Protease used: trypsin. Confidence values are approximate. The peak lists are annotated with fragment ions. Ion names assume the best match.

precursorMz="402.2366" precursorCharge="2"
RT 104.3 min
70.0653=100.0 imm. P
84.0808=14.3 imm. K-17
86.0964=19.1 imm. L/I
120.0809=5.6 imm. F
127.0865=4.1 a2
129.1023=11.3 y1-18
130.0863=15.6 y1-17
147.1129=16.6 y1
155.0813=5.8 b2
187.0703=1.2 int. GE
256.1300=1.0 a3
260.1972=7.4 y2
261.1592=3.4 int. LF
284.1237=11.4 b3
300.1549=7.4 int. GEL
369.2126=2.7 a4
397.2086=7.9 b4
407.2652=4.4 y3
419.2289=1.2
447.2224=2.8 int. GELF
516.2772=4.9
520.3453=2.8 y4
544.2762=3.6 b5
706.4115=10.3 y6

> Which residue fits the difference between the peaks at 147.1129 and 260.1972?
That is a gap of 113.0843, so it matches leucine or isoleucine (L/I) (residue mass 113.0841).

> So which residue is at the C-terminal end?
Residue: lysine (K).

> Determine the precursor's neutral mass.
802.459 Da, where the mass equals 2 times (m/z − 1.00728).

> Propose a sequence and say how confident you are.
PGELFLK
Confidence: near certain, 99%

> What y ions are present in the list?
y1, y2, y3, y4 and y6.